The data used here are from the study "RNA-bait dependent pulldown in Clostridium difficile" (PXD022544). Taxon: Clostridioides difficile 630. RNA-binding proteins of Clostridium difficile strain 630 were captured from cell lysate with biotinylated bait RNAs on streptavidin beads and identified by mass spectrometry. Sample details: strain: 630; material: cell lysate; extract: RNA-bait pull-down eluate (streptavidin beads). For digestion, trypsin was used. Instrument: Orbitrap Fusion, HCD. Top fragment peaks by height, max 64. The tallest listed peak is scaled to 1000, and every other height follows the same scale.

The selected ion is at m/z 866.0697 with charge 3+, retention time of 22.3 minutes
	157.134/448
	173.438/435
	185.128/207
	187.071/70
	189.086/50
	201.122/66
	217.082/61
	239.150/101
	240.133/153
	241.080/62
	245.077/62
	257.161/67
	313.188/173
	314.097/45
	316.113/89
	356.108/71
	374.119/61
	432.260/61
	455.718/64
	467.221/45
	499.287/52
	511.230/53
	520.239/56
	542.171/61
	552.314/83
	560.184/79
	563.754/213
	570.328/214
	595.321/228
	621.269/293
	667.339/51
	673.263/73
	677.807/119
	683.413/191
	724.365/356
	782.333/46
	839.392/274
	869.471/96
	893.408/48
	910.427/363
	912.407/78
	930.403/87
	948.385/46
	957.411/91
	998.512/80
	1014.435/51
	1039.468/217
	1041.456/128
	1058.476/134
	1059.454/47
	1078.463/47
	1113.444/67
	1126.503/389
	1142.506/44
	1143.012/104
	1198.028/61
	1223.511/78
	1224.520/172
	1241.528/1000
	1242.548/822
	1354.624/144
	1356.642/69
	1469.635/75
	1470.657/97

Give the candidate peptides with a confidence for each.
#1 AIQKELGEEEDIN[+0.9840]SEADEYREK (99%)

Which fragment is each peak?
* 157.13 = a2
* 185.13 = b2
* 187.07 = int GE
* 189.09 = int SE-CO
* 217.08 = int SE
* 245.08 = int ED
* 257.16 = int QK
* 313.19 = b3
* 316.11 = int GEE
* 356.11 = int EED-H2O
* 374.12 = int EED
* 432.26 = y3
* 455.72 = y7²⁺
* 499.29 = int IQKE
* 511.23 = y8-H2O²⁺
* 520.24 = y8²⁺
* 552.31 = b5-H2O
* 563.75 = y9²⁺
* 570.33 = b5
* 595.32 = y4
* 621.27 = y10²⁺
* 677.81 = y11²⁺
* 683.41 = b6
* 724.37 = y5
* 839.39 = y6
* 869.47 = b8
* 893.41 = y7-NH3
* 910.43 = y7
* 948.39 = y16-H2O²⁺
* 957.41 = y16²⁺
* 998.51 = b9
* 1039.47 = y8
* 1078.46 = y18²⁺
* 1126.50 = y9
* 1142.51 = y19²⁺
* 1143.01 = y19²⁺ isotope
* 1198.03 = y20-NH3²⁺
* 1223.51 = y10-H2O
* 1224.52 = y10-NH3
* 1241.53 = y10
* 1354.62 = y11
* 1469.64 = y12

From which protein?
Lon protease (lon, Q180E4), residues 242 to 263.